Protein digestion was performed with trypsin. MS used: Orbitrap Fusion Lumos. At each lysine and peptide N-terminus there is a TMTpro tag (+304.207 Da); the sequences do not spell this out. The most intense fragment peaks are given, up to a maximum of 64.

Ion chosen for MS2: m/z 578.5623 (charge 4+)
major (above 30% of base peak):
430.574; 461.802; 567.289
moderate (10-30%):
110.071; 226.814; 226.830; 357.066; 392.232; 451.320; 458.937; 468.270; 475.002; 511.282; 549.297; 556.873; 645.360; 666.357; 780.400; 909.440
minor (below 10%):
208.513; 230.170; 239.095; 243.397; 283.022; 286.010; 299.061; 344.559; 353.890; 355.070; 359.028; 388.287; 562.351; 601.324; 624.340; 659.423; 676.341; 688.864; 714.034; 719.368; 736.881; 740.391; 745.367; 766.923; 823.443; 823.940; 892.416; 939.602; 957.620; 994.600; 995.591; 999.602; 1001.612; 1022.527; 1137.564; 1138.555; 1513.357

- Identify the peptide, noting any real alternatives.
  - AGGKHN(deam)DLENVGYTAR [0.95]

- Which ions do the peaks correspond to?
  567.289 = y5 | 666.357 = y6 | 780.400 = y7 | 909.440 = y8 | 1022.527 = y9 | 461.802 = b4^2+ | 353.890 = b5^3+ | 392.232 = b6^3+ | 645.360 = b7^2+ | 430.574 = b7^3+ | 468.270 = b8^3+ | 511.282 = b9^3+ | 823.443 = b10^2+ | 549.297 = b10^3+ | 601.324 = b12^3+ | 892.416 = y8-NH3 | 110.071 = imm(H) | 823.940 = b10^2+ isotope

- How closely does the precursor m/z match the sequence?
  The calculated m/z comes out at 578.5626, for an error of -0.5 ppm.